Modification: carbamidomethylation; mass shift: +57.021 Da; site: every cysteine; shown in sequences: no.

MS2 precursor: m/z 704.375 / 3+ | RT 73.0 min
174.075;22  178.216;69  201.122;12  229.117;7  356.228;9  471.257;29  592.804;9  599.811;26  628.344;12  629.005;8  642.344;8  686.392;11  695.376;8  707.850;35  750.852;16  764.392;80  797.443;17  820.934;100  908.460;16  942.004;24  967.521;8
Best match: DLK[GG]IITDVIGNPEEERR
Estimated probability: 0.90
Mods: a diglycine remnant of ubiquitin on K3; Elemental formula: C89H151N27O32; Monoisotopic mass: 2110.1018 Da; Backbone bonds with an ion: 5 of 16; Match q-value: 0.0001; Protein match: SWI/SNF-related matrix-associated actin-dependent regulator of chromatin subfamily D member 2 (SMARCD2, Q92925); Protein positions: 478-494
Labelled peaks: {"820.934": "y(14)^2", "764.392": "y(13)^2", "707.850": "y(12)^2", "471.257": "b(3)", "599.811": "y(10)^2", "942.004": "y(15)^2", "201.122": "a(2)", "356.228": "internal LK[GG]", "229.117": "b(2)"}

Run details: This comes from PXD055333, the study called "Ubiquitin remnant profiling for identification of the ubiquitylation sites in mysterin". The sample was obtained from Homo sapiens. Experimental condition: strain: HEK293T; material: cells; genotype: mysterin RING finger and RZ finger mutant (H4014N/H4509A) overexpression; extract: K-ε-GG ubiquitin remnant peptide enrichment. Digestion enzyme: trypsin. Tandem mass spectra were obtained on Orbitrap Fusion Lumos by means of HCD fragmentation.